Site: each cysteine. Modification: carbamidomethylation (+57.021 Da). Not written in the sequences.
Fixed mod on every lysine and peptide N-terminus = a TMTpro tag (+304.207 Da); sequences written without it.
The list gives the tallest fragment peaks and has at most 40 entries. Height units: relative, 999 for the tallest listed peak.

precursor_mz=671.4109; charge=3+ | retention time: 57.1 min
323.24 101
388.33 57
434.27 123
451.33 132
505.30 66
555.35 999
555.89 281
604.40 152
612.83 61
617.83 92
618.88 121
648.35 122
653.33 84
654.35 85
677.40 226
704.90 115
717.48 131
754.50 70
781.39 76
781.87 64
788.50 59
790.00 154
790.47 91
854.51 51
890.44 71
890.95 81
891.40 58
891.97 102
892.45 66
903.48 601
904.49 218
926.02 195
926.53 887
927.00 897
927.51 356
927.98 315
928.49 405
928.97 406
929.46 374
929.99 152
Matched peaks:
y1 451.33
y3 677.40
y4 2+ 555.35
y5 2+ 612.83
y6 2+ 648.35
y7 2+ 704.90
y8 2+ 754.50
y9 2+ 790.00
b1 434.27
b2 505.30
b3 604.40
b4 717.48
b5 788.50
b6 903.48
b6 M+1 904.49
Interpretation: EAVIADKPEK (0.99)
Mods: only the fixed ones
Formula: C72[13C]21H157N15[15N]6O26
Precursor mass error: -1.3 ppm
Cleavages seen: 8 of 9
Specificity: one end was not made by the enzyme
Order not shown by the fragments: P8-E9

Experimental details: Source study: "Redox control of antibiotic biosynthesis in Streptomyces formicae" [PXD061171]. The analysed material came from Streptomyces formicae. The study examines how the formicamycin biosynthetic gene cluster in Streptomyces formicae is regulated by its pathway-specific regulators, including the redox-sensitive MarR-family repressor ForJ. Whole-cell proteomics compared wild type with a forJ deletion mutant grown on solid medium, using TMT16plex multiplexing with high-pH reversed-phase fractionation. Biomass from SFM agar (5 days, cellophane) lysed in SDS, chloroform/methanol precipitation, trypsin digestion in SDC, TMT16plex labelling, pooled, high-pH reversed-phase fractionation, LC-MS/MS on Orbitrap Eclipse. Sample conditions: material: whole-cell biomass; medium: SFM agar; time: 5 days growth. Cleaved with trypsin. Fragmentation by CID; spectra measured on Orbitrap Eclipse. Fragments were measured at unit resolution, so match them within 0.5 m/z.